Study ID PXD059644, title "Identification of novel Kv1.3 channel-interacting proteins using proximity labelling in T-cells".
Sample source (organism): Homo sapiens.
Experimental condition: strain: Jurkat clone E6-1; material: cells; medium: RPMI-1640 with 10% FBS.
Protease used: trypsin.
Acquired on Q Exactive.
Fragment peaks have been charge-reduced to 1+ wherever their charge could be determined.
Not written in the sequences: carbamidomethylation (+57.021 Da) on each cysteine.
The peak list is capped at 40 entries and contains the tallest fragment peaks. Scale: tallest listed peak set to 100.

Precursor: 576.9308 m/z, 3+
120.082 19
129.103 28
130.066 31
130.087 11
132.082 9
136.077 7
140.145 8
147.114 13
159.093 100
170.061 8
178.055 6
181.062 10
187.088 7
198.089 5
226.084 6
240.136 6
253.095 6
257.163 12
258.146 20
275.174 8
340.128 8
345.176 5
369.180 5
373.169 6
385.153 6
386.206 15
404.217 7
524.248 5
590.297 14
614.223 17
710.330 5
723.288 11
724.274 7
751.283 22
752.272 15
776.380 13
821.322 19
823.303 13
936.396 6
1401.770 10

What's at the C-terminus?
Lysine (K).

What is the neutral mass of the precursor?
From (m/z − 1.00728) × 3 we get 1727.771 Da.

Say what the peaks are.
{"y1": 147.11, "y2": 275.17, "y3": 404.22, "y4": 590.30, "y5": 776.38, "b6^2+": 385.15, "y1-18": 129.10, "y1-17": 130.09, "y2-18": 257.16, "y2-17": 258.15, "y3-18": 386.21, "b2-18": 226.08, "b5-18": 614.22, "b6-18": 751.28, "b6-17": 752.27, "b7-17": 823.30, "b8-17": 936.40, "int. DH": 253.10, "int. SDH": 340.13, "int. WW-28": 345.18, "int. WW": 373.17, "imm W": 159.09}

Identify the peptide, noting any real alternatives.
QDWSDHAIWWEQK
Confidence: confident
Other possibilities: -

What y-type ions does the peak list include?
y1, y2, y3, y4 and y5.